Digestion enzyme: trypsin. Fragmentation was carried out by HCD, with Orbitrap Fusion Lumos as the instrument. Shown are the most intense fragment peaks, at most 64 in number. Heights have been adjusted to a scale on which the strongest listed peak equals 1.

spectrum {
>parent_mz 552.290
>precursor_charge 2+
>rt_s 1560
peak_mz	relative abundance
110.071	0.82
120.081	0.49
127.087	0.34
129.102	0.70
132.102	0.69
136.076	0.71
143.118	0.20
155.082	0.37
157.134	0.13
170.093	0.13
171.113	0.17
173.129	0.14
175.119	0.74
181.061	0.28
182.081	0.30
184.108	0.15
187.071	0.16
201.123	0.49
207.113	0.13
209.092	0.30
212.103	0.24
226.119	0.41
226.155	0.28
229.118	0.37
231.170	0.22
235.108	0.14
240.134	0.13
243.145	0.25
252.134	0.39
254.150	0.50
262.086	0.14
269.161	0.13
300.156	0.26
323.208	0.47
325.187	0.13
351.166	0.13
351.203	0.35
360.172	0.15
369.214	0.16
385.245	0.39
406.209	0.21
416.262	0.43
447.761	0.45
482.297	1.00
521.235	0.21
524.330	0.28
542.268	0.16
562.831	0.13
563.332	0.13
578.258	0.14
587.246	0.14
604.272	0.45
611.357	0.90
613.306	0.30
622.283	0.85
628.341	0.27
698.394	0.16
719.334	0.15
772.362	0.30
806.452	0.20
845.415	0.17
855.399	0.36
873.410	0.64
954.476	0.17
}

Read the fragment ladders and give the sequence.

Precursor m/z 552.290 at 2+ works out to 1102.565 Da neutral mass.

For the y series, read from the C-terminus and start from water plus a proton (19.018):
y1 132.102: +113.084 = L/I
y2 231.170: +99.068 = V
y4 385.245: +154.075 = a gap that fits G + P (order open)
y5 482.297: +97.052 = P
MH+ minus the last y ion: 621.28 = unidentified residues

b-ion series, N-terminus onward, starting at 1.007 (a proton):
b2 243.145: +242.138 = a gap that fits E + L/I, or K + N (order open)
b3 406.209: +163.064 = Y
b4 521.235: +115.026 = D
b5 622.283: +101.048 = T
b6 719.334: +97.051 = P
b8 873.410: +154.076 = a gap that fits G + P (order open)
Gap from the last b ion to MH+ - H2O: 212.15 = a gap that fits L/I + V (order open)

Together the steps give <242.138>YDTP<154.076>VL, with each open stretch written as its mass. L = Leu or Ile.

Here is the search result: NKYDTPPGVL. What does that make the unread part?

NK accounts for the 242.138 gap (calc. 242.138).
PG accounts for the 154.076 gap (calc. 154.074).
Calculated mass 1102.566 Da; observed 1102.565 Da.

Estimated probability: 99%
Assignments: {"132.102": "y1+", "136.076": "imm(Y)", "226.119": "b2-NH3+", "231.170": "y2+", "243.145": "b2+", "252.134": "internal PPG", "254.150": "internal PGV", "351.166": "b6-H2O++", "351.203": "internal PPGV", "360.172": "b6++", "385.245": "y4+", "406.209": "b3+", "482.297": "y5+", "521.235": "b4+", "604.272": "b5-H2O+", "622.283": "b5+", "719.334": "b6+", "845.415": "a8+", "855.399": "b8-H2O+", "873.410": "b8+", "954.476": "b9-H2O+"}